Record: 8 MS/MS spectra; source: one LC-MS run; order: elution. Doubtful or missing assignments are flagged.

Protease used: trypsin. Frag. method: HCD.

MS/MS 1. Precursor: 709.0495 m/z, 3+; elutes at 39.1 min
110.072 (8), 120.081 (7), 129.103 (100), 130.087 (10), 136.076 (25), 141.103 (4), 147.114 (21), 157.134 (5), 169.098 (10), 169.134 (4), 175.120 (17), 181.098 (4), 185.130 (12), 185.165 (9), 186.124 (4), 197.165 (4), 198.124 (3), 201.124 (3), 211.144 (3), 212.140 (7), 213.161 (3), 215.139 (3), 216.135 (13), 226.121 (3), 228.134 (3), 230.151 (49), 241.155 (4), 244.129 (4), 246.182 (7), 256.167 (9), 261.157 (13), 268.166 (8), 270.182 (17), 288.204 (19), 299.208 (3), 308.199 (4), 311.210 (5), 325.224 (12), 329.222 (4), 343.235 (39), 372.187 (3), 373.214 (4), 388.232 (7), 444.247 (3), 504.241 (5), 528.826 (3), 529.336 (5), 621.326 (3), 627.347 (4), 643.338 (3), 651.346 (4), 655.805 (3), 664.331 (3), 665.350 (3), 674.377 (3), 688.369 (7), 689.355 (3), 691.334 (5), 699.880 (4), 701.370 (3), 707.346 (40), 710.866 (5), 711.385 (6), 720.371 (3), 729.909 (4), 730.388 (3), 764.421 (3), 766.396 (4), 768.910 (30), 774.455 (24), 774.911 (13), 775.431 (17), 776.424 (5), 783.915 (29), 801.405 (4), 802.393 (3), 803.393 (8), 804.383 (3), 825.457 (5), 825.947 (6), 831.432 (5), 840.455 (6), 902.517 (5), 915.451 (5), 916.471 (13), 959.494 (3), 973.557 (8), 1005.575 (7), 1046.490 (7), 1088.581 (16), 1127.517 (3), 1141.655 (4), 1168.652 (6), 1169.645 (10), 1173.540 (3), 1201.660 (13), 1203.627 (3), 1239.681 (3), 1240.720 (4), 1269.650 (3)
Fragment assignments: none
Ranking: no peptide assigned
Several fragments fit a peptide of similar m/z: SKLDAQPELFIR (2+), giving 175.12 [y1]; 216.14 [b2]; 288.20 [y2]; 444.25 [b4]; 643.34 [b6]; 774.46 [y6]; 1088.58 [y9]; 1201.66 [y10]

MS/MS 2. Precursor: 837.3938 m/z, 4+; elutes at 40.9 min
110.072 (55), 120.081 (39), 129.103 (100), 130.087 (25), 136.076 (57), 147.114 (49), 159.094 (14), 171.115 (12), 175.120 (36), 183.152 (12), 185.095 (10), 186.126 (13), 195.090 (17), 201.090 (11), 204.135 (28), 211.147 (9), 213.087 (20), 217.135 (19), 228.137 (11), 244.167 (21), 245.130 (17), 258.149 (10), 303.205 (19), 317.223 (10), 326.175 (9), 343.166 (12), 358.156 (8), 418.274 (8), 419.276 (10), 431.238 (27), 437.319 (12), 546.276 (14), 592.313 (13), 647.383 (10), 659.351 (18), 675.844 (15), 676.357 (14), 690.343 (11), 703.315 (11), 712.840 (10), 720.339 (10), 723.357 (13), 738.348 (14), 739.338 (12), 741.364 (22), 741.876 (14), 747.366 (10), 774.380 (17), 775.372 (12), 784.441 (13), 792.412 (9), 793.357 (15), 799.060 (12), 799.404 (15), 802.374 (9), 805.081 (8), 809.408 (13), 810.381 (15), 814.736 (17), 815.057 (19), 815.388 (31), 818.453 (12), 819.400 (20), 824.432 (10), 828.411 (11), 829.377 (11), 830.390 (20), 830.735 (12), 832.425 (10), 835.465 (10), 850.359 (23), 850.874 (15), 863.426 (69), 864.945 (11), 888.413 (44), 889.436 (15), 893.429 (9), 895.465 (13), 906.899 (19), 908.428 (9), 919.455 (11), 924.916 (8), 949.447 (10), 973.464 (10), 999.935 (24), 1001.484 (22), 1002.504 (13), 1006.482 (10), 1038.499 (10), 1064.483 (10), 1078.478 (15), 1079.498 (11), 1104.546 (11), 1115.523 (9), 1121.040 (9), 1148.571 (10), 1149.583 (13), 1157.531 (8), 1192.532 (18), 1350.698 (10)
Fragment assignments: none
Ranking: unknown

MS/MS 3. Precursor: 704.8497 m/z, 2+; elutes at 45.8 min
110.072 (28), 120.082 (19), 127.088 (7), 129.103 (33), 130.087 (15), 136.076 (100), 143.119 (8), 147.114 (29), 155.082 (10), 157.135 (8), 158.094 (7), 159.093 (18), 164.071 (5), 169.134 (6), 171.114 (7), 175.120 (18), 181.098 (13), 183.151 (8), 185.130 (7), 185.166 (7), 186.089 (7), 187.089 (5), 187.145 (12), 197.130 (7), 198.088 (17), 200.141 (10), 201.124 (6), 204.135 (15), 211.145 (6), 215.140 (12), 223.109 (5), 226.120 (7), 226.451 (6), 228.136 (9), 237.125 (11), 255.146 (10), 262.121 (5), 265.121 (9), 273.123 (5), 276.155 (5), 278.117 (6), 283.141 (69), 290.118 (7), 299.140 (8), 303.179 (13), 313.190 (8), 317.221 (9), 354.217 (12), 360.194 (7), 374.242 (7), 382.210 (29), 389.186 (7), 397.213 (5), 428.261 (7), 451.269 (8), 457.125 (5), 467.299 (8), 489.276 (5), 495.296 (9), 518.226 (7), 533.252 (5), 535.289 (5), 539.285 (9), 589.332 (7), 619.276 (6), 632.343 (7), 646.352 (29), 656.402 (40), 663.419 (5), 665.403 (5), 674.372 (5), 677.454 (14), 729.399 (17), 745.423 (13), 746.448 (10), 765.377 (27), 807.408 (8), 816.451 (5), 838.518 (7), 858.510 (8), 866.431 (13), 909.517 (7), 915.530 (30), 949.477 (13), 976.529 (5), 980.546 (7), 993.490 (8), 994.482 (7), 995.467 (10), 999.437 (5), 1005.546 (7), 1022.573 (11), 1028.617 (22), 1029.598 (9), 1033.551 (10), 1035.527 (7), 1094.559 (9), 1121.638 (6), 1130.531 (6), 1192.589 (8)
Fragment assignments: none
Ranking: none found

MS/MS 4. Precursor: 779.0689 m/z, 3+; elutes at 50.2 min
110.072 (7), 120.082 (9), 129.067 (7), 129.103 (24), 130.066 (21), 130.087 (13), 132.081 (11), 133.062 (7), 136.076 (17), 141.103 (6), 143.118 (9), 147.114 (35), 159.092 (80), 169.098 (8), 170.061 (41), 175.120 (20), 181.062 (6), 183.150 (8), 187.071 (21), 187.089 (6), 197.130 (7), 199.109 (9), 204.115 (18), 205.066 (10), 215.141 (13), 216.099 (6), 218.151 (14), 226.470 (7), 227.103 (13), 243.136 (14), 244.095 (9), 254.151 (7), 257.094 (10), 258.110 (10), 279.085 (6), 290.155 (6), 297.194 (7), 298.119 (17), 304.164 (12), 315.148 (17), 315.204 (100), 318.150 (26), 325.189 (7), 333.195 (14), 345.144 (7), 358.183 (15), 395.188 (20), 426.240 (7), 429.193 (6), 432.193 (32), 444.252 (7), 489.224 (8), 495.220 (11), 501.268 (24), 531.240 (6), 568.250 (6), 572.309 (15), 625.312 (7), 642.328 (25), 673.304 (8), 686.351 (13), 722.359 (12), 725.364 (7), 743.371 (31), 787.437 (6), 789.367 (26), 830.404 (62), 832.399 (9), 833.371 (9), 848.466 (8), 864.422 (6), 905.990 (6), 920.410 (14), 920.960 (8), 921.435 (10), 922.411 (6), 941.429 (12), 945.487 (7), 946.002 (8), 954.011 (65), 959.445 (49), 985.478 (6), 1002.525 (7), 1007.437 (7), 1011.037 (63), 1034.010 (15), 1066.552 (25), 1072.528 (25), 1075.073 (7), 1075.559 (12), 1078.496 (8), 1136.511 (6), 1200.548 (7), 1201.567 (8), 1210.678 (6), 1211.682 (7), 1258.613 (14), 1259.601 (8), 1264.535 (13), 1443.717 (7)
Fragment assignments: 175.12 [y1 +R]; 304.16 [y2 +E]; 787.44 [y6]; 1210.68 [y10]; 848.47 [y14 2+]; 954.01 [y16 2+ +PN]; 1011.04 [y17 2+ +N]; 1075.07 [y18 2+ +Q]; 315.15 [b2 +WQ]; 429.19 [b3 +N]; 945.49 [y16-NH3 2+]; 1002.53 [y17-NH3 2+]; 1066.55 [y18-NH3 2+]; 298.12 [b2-NH3]; 830.40 [b14-NH3 2+]; 1072.53 [b18-NH3 2+]; 159.09 [imm(W)]; 1211.68 [y10 iso1]
Ranking:
1. WQNPNNNTRPNVLQILEER (very likely, 90%)
Explained intensity: 29%; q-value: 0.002; Order not shown by the fragments: P4-N5, N6-R9, P10-L13, Q14-E17
Likely co-fragmented peptide: M[Oxidation]GINPIM[Oxidation]MSAGELESGNAGEPAK (3+), giving 147.11 [y1]; 205.07 [b2]; 218.15 [y2]; 315.20 [y3]; 318.15 [b3]; 432.19 [b4]; 444.25 [y4]; 501.27 [y5]; 572.31 [y6]; 642.33 [b6]; 686.35 [y7]; 743.37 [y8]; 789.37 [b7]; 920.41 [b8]; 959.45 [y10]; 1007.44 [b9]

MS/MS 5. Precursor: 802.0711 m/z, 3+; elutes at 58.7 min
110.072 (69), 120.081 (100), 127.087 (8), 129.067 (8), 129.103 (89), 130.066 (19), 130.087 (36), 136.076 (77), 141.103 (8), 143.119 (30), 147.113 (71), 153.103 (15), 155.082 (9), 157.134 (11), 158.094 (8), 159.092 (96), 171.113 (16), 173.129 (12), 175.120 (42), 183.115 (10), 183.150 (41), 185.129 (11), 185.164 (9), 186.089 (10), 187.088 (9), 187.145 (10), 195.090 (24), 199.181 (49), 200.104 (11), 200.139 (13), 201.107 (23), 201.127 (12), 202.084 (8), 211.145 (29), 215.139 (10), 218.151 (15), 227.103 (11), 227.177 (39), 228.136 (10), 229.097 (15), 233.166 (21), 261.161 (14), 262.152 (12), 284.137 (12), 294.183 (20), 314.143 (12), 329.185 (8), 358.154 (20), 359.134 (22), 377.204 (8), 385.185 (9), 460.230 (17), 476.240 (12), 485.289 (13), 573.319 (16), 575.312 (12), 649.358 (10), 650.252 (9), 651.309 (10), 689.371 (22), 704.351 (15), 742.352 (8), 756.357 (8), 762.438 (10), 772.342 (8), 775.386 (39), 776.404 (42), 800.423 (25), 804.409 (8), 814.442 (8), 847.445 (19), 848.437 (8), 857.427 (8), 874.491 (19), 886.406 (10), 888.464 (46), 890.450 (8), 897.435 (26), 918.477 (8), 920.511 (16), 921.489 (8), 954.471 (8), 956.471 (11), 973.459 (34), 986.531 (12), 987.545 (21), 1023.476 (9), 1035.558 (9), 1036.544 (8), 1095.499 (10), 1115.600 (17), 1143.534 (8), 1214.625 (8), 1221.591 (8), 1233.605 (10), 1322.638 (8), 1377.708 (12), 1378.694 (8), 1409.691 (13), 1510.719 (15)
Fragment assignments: none
Ranking: unidentified

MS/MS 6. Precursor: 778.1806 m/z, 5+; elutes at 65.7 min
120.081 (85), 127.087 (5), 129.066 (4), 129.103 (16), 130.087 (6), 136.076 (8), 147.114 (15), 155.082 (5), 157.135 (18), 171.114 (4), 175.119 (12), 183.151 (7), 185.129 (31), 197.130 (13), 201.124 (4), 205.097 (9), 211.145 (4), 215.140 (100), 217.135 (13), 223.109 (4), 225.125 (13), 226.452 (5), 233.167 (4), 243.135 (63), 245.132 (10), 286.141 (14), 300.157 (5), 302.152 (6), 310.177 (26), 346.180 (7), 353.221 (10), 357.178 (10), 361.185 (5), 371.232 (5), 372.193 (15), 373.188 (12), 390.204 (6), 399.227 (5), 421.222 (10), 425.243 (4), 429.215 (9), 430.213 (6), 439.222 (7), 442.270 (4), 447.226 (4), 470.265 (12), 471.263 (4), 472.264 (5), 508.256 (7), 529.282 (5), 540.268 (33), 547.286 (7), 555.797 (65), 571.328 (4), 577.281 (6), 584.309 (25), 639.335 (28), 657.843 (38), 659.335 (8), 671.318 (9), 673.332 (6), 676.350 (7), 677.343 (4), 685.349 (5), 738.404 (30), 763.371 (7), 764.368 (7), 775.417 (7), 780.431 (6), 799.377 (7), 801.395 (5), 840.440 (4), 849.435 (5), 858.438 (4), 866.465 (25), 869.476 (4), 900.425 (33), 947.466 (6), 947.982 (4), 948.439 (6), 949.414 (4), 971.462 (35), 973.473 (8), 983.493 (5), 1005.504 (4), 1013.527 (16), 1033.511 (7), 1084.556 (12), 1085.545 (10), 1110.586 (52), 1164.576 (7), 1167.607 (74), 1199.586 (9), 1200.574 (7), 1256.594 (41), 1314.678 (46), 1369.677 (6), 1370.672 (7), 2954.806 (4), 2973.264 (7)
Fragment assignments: none
Ranking: unassigned

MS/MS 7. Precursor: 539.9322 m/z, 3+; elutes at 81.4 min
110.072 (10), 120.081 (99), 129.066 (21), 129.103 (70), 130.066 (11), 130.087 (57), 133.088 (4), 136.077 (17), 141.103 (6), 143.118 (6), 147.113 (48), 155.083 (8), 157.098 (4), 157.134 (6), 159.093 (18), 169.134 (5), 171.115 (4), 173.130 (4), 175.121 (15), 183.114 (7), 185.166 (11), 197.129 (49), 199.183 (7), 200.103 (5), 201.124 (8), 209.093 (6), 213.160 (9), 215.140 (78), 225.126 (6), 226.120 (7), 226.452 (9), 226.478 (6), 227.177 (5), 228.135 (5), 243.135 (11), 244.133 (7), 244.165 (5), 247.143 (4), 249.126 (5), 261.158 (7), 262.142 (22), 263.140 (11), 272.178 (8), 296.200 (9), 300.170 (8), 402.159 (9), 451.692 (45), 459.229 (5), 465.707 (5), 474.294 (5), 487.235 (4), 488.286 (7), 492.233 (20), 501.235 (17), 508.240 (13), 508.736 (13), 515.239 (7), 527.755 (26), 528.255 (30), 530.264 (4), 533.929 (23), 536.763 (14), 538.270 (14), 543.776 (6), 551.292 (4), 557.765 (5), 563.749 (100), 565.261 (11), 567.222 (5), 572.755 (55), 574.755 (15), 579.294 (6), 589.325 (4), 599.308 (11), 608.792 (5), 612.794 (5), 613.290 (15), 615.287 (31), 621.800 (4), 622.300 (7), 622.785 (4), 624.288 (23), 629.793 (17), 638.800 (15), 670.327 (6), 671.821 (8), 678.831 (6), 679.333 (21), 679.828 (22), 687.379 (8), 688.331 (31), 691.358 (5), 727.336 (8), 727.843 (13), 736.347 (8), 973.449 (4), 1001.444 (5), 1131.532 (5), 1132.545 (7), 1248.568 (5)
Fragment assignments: none
Ranking: not identified

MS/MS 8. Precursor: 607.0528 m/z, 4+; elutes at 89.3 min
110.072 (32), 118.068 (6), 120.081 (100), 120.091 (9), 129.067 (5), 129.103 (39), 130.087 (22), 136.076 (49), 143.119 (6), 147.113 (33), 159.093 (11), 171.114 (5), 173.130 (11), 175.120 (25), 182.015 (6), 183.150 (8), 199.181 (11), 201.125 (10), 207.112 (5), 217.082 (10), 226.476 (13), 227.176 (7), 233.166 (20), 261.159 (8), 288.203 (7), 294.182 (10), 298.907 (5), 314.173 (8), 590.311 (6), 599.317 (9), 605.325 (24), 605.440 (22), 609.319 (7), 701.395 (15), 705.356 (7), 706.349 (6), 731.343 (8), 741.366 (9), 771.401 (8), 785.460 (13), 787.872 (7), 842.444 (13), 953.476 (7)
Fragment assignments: none
Ranking: no peptide assigned